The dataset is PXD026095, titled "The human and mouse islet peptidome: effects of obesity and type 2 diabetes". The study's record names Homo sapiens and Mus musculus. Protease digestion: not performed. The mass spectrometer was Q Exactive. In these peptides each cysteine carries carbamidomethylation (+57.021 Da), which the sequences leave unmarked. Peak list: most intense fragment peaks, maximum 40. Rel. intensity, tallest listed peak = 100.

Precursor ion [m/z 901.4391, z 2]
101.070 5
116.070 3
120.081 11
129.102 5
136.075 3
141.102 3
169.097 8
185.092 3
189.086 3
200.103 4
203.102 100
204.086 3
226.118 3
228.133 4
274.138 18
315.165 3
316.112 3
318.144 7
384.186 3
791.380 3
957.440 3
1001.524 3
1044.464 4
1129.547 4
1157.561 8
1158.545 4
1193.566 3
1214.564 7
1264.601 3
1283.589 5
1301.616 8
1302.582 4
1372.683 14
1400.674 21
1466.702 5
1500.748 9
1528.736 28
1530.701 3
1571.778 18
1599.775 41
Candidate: STFSTNYRSLGSVQAPS (prob. 99%)
Modifications: none | Elemental formula: C77H120N22O28 | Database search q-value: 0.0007 | Protein: Keratin, type I cytoskeletal 18 (KRT18, P05783) | Residues: 7-23 | Measured neutral mass: 1800.864 Da
Labelled peaks: 101.070 is Q immonium; 120.081 is F immonium; 136.075 is Y immonium; 141.102 is internal AP-CO; 169.097 is internal AP; 185.092 is y2-H2O; 189.086 is b2; 200.103 is internal QA; 203.102 is y2; 228.133 is internal VQ; 274.138 is y3; 315.165 is internal SVQ; 318.144 is b3-H2O; 384.186 is y4-H2O; 791.380 is b15-H2O++; 957.440 is b8; 1001.524 is y10; 1044.464 is b9; 1157.561 is b10; 1214.564 is b11; 1283.589 is b12-H2O; 1301.616 is b12; 1372.683 is a13; 1400.674 is b13; 1466.702 is y14; 1500.748 is a14; 1528.736 is b14; 1571.778 is a15; 1599.775 is b15